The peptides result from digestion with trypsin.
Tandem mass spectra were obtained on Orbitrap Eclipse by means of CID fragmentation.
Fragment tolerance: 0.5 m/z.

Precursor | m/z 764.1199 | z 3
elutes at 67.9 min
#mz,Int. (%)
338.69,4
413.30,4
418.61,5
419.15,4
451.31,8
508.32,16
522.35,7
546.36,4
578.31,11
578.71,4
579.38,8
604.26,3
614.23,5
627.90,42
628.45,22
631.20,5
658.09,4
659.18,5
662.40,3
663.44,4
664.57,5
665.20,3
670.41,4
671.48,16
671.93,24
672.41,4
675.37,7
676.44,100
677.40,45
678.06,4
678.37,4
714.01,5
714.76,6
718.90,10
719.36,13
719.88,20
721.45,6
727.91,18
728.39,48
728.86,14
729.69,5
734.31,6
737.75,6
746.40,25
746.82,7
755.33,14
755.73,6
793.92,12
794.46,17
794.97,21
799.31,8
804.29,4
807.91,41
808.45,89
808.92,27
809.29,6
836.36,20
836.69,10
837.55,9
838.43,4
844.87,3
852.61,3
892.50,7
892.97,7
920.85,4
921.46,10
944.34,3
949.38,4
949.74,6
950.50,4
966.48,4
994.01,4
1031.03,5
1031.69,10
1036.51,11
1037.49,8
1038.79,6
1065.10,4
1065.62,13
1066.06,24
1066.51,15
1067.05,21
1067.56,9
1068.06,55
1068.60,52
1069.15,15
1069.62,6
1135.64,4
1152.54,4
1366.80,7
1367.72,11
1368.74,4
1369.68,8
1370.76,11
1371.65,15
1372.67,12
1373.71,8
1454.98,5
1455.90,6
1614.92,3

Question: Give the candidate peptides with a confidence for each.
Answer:
#1 [TMTpro]-SK[TMTpro]PSFVSLC[Carbamidomethyl]PAGK[TMTpro] (99%)

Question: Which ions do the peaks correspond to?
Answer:
451.31: y1
508.32: y2
578.31: b5(2+)
627.90: b6(2+)
671.48: b7(2+)
676.44: y4
677.40: y4 13C
718.90: b8-H2O(2+)
728.39: b8(2+)
808.45: b9(2+)
836.36: y5
921.46: b3
1036.51: y7
1037.49: y7 13C
1135.64: y8
1369.68: y10
1454.98: b8
1614.92: b9